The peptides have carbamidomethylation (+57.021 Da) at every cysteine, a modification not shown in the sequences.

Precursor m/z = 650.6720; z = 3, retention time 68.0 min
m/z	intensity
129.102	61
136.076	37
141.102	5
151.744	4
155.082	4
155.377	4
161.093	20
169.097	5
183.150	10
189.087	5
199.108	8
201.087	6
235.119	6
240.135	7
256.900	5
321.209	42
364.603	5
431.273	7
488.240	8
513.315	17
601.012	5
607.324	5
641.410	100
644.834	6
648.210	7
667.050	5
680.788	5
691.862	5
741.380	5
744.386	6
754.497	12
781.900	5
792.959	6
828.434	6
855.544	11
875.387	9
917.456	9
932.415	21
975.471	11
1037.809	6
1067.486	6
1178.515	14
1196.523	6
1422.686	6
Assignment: STYDHSLAGYTLPLQRK (confidence 0.90)
PTMs: none | Calculated monoisotopic mass: 1949.0007 Da | Mass error: -3.3 ppm | Stretches of unproven order: S1-T2, Y3-A8, P13-L14, Q15-K17
Marked peaks:
431.273 → y3 +QRK
641.410 → y5 +PL
321.209 → y5²⁺
754.497 → y6 +L
855.544 → y7 +T
189.087 → b2 +ST
875.387 → b8
932.415 → b9 +G
1196.523 → b11 +YT
129.102 → y1-H2O
1178.515 → b11-H2O
161.093 → a2
136.076 → imm. Y

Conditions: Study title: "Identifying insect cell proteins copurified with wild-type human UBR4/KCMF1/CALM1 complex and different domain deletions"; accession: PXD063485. Source species: Trichoplusia ni. Sample details: strain: High Five cells; material: purified recombinant human UBR4/KCMF1/CALM1 complex with copurified insect proteins; extract: HisTrap affinity and size-exclusion purification. The peptides come from proteins digested with Asp-N. Peptides were fragmented with HCD and the spectra were recorded on Orbitrap Exploris 480.